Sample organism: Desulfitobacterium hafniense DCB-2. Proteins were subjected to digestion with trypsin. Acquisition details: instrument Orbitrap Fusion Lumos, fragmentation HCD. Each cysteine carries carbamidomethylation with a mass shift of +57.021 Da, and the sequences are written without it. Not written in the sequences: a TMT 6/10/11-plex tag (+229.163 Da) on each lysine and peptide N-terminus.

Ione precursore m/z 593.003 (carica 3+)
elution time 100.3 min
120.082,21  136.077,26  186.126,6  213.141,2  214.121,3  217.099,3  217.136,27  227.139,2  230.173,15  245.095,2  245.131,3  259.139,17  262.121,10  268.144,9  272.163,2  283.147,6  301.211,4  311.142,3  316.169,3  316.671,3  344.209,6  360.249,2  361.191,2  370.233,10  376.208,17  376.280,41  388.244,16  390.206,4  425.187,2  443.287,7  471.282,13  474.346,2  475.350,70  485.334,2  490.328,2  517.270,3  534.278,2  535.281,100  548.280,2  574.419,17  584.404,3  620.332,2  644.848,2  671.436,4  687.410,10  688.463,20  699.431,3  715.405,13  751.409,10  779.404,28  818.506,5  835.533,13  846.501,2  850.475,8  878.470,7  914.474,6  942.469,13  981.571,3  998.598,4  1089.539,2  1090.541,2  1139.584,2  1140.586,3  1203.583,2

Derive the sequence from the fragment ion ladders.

Precursor m/z 593.003 at 3+ works out to 1775.987 Da neutral mass.

y series (read from the C-terminus; start 19.018, water plus a proton):
y1 376.280: +357.262 = K(+229.16)
y2 475.350: +99.070 = V
y3 574.419: +99.069 = V
y4 688.463: +114.044 = N
y5 835.533: +147.070 = F
y6 998.598: +163.065 = Y
End of the y ladder to MH+: 778.40 = an unread stretch

The b ladder begins at 1.007 (a proton) and is read from the N-terminus:
b1 301.211: +300.204 = A with the terminal +229.16
b2 388.244: +87.033 = S
b3 535.281: +147.037 = M(+15.99)
b5 779.404: +244.123 = tentatively F + P, or L/I + M, order unknown
b6 942.469: +163.065 = Y
b7 1089.539: +147.070 = F
b8 1203.583: +114.044 = N
The last b ion falls 555.40 short of MH+ minus water, which corresponds to an unread stretch

Combined: ASM(ox)<244.123>YFNVVK. These steps give only the mass of each gap.

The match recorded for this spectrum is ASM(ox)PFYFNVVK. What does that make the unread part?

The gap of 244.123 is PF, calculated 244.121.
Total: 1775.969 Da calculated, 1775.987 Da from the precursor.

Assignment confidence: 99%
Peak labels:
mz,ion
120.082,imm(F)
136.077,imm(Y)
186.126,internal NV-CO
214.121,internal NV
217.136,internal PF-CO
230.173,cleaved tag
245.131,internal PF
262.121,internal FN
283.147,internal FY-CO
301.211,b1
311.142,internal FY
360.249,a2
361.191,internal FNV
370.233,b2-H2O
376.280,y1
388.244,b2
425.187,internal YFN
471.282,b3-CH4SO
475.350,y2
517.270,b3-H2O
535.281,b3
574.419,y3
671.436,y4-NH3
688.463,y4
715.405,b5-CH4SO
751.409,a5
779.404,b5
818.506,y5-NH3
835.533,y5
878.470,b6-CH4SO
914.474,a6
942.469,b6
981.571,y6-NH3
998.598,y6
1089.539,b7
1090.541,b7 isotope
1139.584,b8-CH4SO
1140.586,b8-CH4SO isotope
1203.583,b8